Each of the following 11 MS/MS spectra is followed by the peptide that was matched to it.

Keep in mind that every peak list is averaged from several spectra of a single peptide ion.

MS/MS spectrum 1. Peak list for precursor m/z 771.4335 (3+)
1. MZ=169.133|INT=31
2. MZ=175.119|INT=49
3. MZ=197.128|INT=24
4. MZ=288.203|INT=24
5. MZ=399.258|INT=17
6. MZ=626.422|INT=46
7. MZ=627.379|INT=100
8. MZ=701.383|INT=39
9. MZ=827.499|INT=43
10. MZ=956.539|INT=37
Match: KVSVVIPVYNEQESLPELIR (confidence 90%)
Fragment matches:
169.133 → int PV-CO
175.119 → y1
197.128 → int PV
288.203 → y2
399.258 → int SVVI
626.422 → b6
627.379 → y5
827.499 → y7
956.539 → y8

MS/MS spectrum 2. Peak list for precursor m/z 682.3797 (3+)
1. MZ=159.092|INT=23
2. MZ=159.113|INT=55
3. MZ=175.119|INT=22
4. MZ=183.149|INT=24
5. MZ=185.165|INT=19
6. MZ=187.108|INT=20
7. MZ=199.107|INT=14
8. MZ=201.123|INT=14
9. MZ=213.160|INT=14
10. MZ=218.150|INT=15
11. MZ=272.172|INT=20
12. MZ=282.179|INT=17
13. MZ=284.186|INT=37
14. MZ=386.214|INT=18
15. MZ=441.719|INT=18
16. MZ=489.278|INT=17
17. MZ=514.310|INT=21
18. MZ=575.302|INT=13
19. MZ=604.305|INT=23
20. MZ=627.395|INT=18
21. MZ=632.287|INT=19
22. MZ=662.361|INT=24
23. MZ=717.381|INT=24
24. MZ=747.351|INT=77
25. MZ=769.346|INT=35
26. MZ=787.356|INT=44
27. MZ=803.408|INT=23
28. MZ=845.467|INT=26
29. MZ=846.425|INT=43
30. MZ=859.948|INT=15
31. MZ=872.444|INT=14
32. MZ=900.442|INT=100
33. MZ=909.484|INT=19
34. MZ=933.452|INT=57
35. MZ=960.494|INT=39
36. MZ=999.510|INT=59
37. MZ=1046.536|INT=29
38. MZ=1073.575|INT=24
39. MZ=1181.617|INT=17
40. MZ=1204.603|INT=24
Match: KVVITATQMLDSMIKNPR (confidence 99%)
Fragment matches:
175.119 → y1
272.172 → y2
386.214 → y3
514.310 → y4
627.395 → y5
803.408 → y14++
845.467 → y7
859.948 → y15++
909.484 → y16++
960.494 → y8
1073.575 → y9

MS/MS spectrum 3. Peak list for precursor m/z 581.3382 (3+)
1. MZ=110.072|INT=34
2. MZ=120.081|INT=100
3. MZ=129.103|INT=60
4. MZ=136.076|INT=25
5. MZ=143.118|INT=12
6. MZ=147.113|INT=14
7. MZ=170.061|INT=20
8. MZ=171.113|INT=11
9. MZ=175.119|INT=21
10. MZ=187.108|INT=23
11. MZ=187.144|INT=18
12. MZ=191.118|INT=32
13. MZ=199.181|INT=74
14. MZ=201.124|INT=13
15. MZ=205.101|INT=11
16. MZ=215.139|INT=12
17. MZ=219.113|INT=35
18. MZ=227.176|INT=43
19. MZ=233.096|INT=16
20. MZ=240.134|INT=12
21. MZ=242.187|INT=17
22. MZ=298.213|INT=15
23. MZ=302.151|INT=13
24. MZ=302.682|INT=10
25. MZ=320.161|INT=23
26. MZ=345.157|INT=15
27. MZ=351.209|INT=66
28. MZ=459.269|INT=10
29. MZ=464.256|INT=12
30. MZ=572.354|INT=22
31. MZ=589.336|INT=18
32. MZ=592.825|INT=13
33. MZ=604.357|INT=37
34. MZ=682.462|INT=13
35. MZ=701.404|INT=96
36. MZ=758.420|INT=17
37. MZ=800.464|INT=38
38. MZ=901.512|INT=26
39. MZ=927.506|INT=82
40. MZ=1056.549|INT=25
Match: LLAFLKEPEPPKGFR (confidence 99%)
Fragment matches:
120.081 → immonium F
175.119 → y1
191.118 → int AF-CO
199.181 → a2
205.101 → int GF
219.113 → int AF
227.176 → b2
242.187 → int LK
298.213 → b3
302.682 → y5++
351.209 → y6++
464.256 → y8++
592.825 → y10++
604.357 → y5
701.404 → y6
758.420 → y13++
927.506 → y8
1056.549 → y9

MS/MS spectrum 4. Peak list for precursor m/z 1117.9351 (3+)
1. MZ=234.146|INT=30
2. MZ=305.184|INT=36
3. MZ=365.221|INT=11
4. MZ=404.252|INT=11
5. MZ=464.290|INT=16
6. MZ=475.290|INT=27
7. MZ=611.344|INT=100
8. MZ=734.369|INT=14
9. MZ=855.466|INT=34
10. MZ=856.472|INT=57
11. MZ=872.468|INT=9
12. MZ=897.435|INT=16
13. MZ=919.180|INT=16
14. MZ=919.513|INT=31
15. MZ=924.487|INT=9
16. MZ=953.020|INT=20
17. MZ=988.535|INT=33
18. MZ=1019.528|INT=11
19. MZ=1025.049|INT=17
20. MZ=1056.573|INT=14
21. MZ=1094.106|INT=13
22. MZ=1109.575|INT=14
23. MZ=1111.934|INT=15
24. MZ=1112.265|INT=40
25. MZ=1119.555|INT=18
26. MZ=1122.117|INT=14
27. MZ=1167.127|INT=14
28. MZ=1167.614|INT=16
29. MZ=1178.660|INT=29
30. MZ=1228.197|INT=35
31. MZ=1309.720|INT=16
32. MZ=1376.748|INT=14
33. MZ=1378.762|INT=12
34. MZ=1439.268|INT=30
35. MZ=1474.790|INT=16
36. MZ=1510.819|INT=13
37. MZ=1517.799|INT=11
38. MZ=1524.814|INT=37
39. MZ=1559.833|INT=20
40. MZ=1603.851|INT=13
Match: LAPAEDVRGALALVERNEAPLGIVYGSDAVASK (confidence 90%)
Fragment matches:
234.146 → y2
305.184 → y3
404.252 → y4
475.290 → y5
734.369 → y8
897.435 → y9
953.020 → b18++
988.535 → b19++
1056.573 → y31+++
1111.934 → precursor-H2O+++
1112.265 → precursor-NH3+++
1122.117 → b22++
1178.660 → b23++
1228.197 → b24++
1309.720 → b25++
1439.268 → b28++
1474.790 → b29++
1559.833 → b31++

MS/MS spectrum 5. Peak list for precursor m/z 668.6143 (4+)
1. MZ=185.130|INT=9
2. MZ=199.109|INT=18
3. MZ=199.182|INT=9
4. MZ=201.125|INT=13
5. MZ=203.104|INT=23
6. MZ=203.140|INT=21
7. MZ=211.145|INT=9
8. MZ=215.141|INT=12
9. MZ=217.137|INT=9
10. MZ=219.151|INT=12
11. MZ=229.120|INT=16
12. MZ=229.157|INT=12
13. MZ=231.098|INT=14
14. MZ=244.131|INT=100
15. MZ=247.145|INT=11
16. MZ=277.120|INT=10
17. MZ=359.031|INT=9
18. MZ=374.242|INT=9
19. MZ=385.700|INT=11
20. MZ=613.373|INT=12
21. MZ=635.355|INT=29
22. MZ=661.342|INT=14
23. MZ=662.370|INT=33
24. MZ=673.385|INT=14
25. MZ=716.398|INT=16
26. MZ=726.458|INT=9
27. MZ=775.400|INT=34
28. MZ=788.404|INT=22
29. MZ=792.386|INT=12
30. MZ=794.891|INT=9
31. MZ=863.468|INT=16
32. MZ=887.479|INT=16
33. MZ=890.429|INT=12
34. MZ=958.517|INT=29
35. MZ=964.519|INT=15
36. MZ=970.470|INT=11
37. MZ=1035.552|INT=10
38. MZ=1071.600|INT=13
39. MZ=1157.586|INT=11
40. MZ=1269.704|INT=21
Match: KTANVVLNTAFGWPTIAVDTHIFR (confidence 90%)
Fragment matches:
385.700 → y6-H2O++
613.373 → b6
635.355 → y11++
673.385 → y5
726.458 → b7
788.404 → y6
887.479 → y7
958.517 → y8
1071.600 → y9
1269.704 → y11

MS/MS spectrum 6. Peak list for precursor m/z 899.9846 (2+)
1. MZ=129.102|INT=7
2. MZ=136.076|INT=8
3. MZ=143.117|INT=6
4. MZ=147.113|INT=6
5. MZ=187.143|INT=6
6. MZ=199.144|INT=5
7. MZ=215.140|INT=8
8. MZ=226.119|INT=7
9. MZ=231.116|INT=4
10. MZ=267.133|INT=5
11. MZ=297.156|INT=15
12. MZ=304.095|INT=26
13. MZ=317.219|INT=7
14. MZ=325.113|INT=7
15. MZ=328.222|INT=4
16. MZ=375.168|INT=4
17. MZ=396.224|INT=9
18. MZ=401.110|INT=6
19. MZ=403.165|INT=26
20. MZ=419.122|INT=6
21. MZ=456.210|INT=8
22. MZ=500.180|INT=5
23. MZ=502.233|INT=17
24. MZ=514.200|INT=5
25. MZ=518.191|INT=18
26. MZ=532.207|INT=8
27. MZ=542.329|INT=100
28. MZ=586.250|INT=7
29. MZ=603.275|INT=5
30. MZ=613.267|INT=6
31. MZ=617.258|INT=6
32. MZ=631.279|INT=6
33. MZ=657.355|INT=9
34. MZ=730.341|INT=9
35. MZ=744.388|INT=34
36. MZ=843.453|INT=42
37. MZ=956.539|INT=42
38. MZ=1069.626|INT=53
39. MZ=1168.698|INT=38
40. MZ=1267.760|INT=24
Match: LDN(+0.98)GMVVLLVSDPQAVK (confidence 99%)
Fragment matches:
129.102 → y1-H2O
147.113 → y1
199.144 → int VV
226.119 → int PQ
231.116 → int MV
297.156 → int PQA
304.095 → int N(+0.98)GM
317.219 → y3
396.224 → int PQAV
403.165 → int N(+0.98)GMV
419.122 → int DN(+0.98)GM
514.200 → b5-H2O
532.207 → b5
542.329 → y5
603.275 → a6
613.267 → b6-H2O
631.279 → b6
657.355 → y6
730.341 → b7
744.388 → y7
1069.626 → y10
1168.698 → y11
1267.760 → y12

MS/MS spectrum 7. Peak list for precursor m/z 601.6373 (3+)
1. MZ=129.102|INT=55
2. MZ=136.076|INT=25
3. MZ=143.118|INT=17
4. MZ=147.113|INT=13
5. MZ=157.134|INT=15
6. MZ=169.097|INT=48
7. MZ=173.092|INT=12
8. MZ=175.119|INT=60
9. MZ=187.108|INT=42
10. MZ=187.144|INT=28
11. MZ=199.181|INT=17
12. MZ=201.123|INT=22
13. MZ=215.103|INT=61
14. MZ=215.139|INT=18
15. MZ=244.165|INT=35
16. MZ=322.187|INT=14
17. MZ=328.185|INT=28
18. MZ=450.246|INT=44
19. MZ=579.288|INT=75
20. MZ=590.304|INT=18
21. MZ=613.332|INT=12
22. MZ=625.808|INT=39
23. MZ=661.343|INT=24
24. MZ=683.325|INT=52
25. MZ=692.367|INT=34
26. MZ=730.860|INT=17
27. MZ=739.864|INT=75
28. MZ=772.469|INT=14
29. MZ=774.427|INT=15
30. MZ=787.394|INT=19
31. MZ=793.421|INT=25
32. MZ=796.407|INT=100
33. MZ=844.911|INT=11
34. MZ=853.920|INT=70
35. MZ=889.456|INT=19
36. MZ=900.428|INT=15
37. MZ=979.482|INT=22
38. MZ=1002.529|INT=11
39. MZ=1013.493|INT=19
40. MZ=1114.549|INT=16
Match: KYN(+0.98)WAHLDIAGTAWR (confidence 90%)
Fragment matches:
136.076 → immonium Y
175.119 → y1
590.304 → y5
661.343 → y6
774.427 → y7
889.456 → y8
1002.529 → y9

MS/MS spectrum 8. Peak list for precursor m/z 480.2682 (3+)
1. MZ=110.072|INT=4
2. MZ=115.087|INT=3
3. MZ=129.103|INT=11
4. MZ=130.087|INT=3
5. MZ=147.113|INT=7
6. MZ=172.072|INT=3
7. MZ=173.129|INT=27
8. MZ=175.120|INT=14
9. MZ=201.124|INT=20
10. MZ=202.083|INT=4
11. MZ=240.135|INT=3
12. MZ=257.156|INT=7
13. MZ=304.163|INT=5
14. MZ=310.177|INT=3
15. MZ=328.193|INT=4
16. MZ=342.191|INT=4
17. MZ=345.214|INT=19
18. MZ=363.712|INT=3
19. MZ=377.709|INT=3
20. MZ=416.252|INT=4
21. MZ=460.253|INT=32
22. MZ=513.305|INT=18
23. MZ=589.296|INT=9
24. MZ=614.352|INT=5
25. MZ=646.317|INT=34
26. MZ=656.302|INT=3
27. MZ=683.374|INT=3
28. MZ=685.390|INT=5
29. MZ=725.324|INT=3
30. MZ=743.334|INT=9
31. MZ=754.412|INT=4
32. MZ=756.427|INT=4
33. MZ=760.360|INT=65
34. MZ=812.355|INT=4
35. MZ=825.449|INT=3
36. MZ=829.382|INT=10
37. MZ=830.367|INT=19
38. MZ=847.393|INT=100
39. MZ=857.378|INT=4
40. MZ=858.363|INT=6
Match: KKEEPAAATPAPTK (confidence 99%)
Fragment matches:
129.103 → b2++
130.087 → y1-NH3
147.113 → y1
240.135 → int PAA
257.156 → y5++
342.191 → b6++
345.214 → y3
377.709 → b7++
416.252 → y4
513.305 → y5
614.352 → y6
683.374 → b6
685.390 → y7
754.412 → b7
756.427 → y8
825.449 → b8

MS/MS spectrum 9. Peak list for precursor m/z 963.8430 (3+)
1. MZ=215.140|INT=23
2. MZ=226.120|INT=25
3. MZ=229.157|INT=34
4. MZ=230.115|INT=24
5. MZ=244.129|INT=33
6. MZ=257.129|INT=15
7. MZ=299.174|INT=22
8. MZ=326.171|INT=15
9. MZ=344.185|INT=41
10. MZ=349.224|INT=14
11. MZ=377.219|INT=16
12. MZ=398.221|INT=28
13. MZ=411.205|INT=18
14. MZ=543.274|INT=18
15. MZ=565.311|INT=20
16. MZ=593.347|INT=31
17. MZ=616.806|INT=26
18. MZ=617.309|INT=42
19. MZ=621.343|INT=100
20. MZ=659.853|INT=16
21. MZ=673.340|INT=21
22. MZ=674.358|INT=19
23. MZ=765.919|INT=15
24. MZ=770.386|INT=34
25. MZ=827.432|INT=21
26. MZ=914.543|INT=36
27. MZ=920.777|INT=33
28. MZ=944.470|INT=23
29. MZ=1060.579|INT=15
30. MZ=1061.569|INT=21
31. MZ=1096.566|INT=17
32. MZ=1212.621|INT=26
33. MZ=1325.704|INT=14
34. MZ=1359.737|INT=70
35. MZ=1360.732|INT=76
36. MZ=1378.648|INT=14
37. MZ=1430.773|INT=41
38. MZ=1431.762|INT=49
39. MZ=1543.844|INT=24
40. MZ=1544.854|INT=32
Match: LFHSDAVPIDHLIAPEQLVIDN(+0.98)IYR (confidence 85%); else LFHSDAVPIDHLIAPEQ(+0.98)LVIDNIYR (confidence 5%)
Fragment matches, assuming the first:
326.171 → int PID
398.221 → b3
616.806 → b11++
673.340 → b12++
770.386 → b7
1060.579 → y18++
1096.566 → b20-NH3++
1360.732 → y11
1431.762 → y12
1544.854 → y13

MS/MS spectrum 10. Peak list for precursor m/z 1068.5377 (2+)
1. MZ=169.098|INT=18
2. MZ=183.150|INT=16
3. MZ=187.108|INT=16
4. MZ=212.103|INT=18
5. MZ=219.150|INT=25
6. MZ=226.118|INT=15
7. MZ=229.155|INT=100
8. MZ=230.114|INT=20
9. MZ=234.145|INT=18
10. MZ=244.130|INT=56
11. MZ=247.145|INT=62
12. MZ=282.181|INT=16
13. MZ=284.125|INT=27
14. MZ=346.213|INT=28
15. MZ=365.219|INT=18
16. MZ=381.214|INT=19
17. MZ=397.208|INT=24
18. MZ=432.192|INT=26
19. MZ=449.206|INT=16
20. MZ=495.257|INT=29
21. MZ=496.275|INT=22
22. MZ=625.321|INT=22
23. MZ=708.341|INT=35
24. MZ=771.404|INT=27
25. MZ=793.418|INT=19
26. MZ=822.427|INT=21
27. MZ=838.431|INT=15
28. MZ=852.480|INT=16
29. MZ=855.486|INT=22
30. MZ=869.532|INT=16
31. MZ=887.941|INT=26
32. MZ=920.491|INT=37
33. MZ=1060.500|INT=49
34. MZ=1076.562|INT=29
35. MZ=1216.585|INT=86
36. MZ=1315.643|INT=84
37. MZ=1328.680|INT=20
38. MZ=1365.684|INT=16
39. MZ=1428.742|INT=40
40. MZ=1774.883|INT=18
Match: KMGDYLIVGVSSDYLNFSK (confidence 99%)
Fragment matches:
169.098 → int VS-H2O
187.108 → int VS
226.118 → int GVS-H2O
234.145 → y2
244.130 → int GVS
381.214 → y3
432.192 → b4
449.206 → int GDYL
495.257 → y4
708.341 → b6
771.404 → y6
920.491 → b8
1060.500 → y9
1216.585 → y11
1315.643 → y12
1365.684 → b13
1428.742 → y13

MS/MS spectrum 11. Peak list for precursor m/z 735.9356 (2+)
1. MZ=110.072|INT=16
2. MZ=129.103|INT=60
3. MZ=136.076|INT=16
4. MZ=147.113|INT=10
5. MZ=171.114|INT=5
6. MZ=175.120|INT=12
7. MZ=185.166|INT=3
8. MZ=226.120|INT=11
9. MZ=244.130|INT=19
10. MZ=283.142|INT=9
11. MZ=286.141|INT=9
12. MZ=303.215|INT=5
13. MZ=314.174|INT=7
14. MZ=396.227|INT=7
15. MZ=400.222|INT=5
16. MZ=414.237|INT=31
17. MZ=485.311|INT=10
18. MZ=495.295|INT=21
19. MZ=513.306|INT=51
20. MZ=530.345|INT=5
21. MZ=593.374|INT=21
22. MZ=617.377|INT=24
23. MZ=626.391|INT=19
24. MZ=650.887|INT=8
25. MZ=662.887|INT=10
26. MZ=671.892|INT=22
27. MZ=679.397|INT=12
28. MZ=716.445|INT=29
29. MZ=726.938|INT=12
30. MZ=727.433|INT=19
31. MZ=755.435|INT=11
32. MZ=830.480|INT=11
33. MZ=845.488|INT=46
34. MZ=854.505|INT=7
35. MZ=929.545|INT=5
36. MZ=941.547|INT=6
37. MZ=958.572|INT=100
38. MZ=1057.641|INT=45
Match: LGDKVLEVSNLRK (confidence 99%)
Fragment matches:
129.103 → y1-H2O
147.113 → y1
171.114 → b2
244.130 → int DK
286.141 → b3
303.215 → y2
396.227 → b4-H2O
400.222 → int GDKV
414.237 → b4
485.311 → a5
495.295 → b5-H2O
513.306 → b5
530.345 → y4
593.374 → y10++
617.377 → y5
626.391 → b6
650.887 → y11++
662.887 → b12++
679.397 → y12++
716.445 → y6
726.938 → precursor-H2O++
727.433 → precursor-NH3++
755.435 → b7
845.488 → y7
854.505 → b8
958.572 → y8
1057.641 → y9

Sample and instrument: Sample source (organism): Escherichia coli. How were the ions fragmented? By HCD.